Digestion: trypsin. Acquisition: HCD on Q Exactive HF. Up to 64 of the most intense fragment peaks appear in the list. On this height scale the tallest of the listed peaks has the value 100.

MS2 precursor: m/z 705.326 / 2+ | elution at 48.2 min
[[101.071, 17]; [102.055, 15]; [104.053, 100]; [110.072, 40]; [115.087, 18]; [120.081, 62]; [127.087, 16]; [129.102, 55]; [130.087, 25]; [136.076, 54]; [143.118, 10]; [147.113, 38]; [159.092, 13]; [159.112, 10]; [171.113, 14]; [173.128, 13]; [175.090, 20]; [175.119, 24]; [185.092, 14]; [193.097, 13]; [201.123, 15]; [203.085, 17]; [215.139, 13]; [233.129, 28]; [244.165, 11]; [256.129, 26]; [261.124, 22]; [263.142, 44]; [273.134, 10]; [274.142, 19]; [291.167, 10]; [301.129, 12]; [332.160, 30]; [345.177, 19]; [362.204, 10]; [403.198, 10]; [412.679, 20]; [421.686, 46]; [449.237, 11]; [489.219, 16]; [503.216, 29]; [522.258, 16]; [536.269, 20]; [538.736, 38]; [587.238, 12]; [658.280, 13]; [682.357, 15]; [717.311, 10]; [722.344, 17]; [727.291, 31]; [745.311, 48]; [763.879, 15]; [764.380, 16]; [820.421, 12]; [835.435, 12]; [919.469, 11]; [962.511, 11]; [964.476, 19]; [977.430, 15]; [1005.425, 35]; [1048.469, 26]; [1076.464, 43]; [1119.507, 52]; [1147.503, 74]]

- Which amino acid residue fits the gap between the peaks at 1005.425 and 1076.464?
  The spacing of 71.039 matches alanine (A), whose residue mass is 71.037.

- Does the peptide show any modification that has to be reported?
  No, there is none to report.

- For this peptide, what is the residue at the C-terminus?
  Leucine or isoleucine, written L/I.

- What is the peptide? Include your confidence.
  ADRDEASPYAAML
Confidence: confident
Other possibilities: n/a

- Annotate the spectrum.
  immonium E 102.055; immonium M 104.053; immonium Y 136.076; internal ASP 256.129; y2 263.142; internal PYA 332.160; internal PYAA 403.198; b8-H2O^2 412.679; b8^2 421.686; b9^2 503.216; b10^2 538.736; b5 587.238; b6 658.280; a7 717.311; b7 745.311; a9 977.430; b9 1005.425; a10 1048.469; b10 1076.464; a11 1119.507; b11 1147.503

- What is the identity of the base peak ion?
  The signal at m/z 104.053 is annotated immonium M: the immonium ion of methionine.

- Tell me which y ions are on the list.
  y2.